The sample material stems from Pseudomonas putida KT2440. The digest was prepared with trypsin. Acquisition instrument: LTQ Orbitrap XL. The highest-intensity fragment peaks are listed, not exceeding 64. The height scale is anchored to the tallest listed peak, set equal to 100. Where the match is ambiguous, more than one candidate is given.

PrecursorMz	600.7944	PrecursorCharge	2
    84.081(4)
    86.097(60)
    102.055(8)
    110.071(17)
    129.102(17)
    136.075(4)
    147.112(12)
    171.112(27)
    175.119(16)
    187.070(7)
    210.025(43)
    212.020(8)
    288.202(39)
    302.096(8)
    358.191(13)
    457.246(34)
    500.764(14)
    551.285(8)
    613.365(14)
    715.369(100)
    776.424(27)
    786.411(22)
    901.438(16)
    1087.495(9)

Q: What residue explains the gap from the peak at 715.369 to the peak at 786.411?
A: A difference of 71.042 is observed; it matches alanine (A), residue mass 71.037.

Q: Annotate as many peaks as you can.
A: 175.12 -> y1 +R, 288.20 -> y2 +L, 715.37 -> y6, 358.19 -> y6++, 786.41 -> y7 +A, 901.44 -> y8 +D, 1087.50 -> y10 +GE, 171.11 -> b2 +LG, 187.07 -> GE internal, 302.10 -> GED internal, 86.10 -> immonium L/I, 102.06 -> immonium E

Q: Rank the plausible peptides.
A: LGEDAPNTDLR (almost certain, 99%)